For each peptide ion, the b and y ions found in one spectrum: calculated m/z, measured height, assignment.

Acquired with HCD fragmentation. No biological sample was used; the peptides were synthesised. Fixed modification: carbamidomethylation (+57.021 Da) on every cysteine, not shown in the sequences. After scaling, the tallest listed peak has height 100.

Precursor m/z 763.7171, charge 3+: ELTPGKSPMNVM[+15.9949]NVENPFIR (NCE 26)
175.119 13 y1
243.134 33 b2
344.182 27 b3
532.324 21 y4
568.282 15 y9++
646.367 19 y5
708.336 11 b13++
740.358 7 y12++
757.871 8 b14++
775.410 88 y6
788.884 23 y13++
874.478 23 y7
924.958 8 y16++
941.476 26 b9
973.485 100 y17++
988.521 36 y8
1055.519 12 b10
1135.556 14 y9

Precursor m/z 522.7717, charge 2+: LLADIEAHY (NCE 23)
182.081 1 y1
227.175 64 b2
298.213 8 b3
316.656 1 y5++
319.140 5 y2
374.169 1 y6++
390.177 4 y3
409.688 2 y7++
413.239 6 b4
432.235 2 b8++
466.230 6 y8++
519.220 8 y4
526.324 2 b5
632.304 8 y5
726.403 1 b7
747.331 18 y6
818.368 100 y7
863.462 1 b8
931.452 10 y8

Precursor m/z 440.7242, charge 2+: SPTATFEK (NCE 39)
147.113 68 y1
185.092 61 b2
276.155 62 y2
286.140 12 b3
397.208 9 y7++
423.224 65 y3
524.271 57 y4
595.309 57 y5
696.356 100 y6
793.409 3 y7

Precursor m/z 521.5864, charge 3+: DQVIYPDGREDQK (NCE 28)
147.113 4 y1
244.093 88 b2
275.171 16 y2
343.161 22 b3
366.685 14 y6++
390.198 1 y3
424.199 2 y7++
456.245 3 b4
472.725 88 y8++
554.257 100 y9++
610.799 70 y10++
619.309 1 b5
660.333 72 y11++
724.362 1 y12++
732.363 8 y6
847.390 4 y7
944.443 48 y8
1107.506 10 y9
1173.553 1 b10

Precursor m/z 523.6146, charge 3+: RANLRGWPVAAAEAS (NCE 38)
106.050 36 y1
177.087 20 y2
427.741 8 b7++
476.267 3 b8++
525.801 27 b9++
561.320 65 b10++
596.839 100 b11++
632.357 66 b12++
696.878 92 b13++
732.397 8 b14++